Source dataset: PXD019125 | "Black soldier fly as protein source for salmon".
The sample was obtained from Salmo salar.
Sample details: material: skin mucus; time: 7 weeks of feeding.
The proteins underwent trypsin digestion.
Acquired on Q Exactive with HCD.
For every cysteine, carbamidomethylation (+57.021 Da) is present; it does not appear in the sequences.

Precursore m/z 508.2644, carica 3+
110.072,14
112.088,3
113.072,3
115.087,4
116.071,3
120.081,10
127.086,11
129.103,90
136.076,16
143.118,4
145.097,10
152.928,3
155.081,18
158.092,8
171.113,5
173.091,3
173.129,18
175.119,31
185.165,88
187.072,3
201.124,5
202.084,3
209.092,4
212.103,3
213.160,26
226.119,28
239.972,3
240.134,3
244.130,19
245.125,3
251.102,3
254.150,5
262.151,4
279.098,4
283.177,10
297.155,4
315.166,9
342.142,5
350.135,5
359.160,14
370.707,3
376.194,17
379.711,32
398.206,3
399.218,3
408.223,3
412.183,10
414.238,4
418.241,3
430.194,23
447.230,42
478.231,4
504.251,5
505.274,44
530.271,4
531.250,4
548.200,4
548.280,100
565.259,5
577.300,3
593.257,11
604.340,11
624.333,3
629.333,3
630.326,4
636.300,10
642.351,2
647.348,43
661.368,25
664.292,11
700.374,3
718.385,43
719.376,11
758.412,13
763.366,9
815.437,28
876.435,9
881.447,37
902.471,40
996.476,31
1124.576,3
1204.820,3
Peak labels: 175.119 = y1 +R | 262.151 = y2 +S | 376.194 = y3 +N | 447.230 = y4 +A | 548.280 = y5 +T | 647.348 = y6 +V | 718.385 = y7 +A | 881.447 = y8 +Y | 996.476 = y9 +D | 1124.576 = y10 +K | 213.160 = b2 +IV | 642.351 = b6 | 158.092 = y1-NH3 | 245.125 = y2-NH3 | 530.271 = y5-H2O | 531.250 = y5-NH3 | 629.333 = y6-H2O | 630.326 = y6-NH3 | 700.374 = y7-H2O | 624.333 = b6-H2O | 185.165 = a2 | 143.118 = int VA-CO | 145.097 = int TA-CO | 155.081 = int TA-H2O | 171.113 = int VA | 173.091 = int TA | 173.129 = int VT-CO | 187.072 = int AD | 201.124 = int VT | 202.084 = int NS | 244.130 = int DK | 251.102 = int DY-CO | 279.098 = int DY | 315.166 = int ADK | 350.135 = int DYA | 430.194 = int ADKD | 478.231 = int KDYA | 112.088 = immonium R-NH3 | 136.076 = immonium Y
Peptide: IVADKDYAVTANSR
Confidence: secure
Other contenders: none in contention
Calculated mass: 1521.7787 Da; Matched intensity: 56%; Bonds covered: 11 of 13; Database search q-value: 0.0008; Protein's organism: Salmo salar; Observed mass: 1521.771 Da